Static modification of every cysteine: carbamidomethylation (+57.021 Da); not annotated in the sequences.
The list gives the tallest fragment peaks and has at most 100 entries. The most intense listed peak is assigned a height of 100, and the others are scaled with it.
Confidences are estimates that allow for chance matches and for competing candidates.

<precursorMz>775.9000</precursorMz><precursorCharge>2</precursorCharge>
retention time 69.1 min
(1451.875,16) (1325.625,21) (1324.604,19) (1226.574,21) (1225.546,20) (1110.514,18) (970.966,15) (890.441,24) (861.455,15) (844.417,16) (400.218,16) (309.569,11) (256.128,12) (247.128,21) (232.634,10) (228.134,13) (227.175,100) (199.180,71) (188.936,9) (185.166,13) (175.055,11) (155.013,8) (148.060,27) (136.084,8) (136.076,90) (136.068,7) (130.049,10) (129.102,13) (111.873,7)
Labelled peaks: 890.441: y8; 1110.514: y10; 1225.546: y11; 1324.604: y12; 227.175: b2; 129.102: y1-H2O; 199.180: a2; 136.076: immonium Y
Sequence: ILVDGYAQMGQIDK [90%]
Mods: none
Chemical formula: C68H111N17O22S
Calculated mass: 1549.7810 Da
Precursor error: +2.8 ppm
Matched intensity: 55%
Cleavages seen: 4 of 13
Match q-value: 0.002
Observed mass: 1549.785 Da

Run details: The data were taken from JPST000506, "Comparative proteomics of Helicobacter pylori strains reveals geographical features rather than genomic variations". Recorded for this sample: organism: Helicobacter pylori. Protease for the digest: trypsin.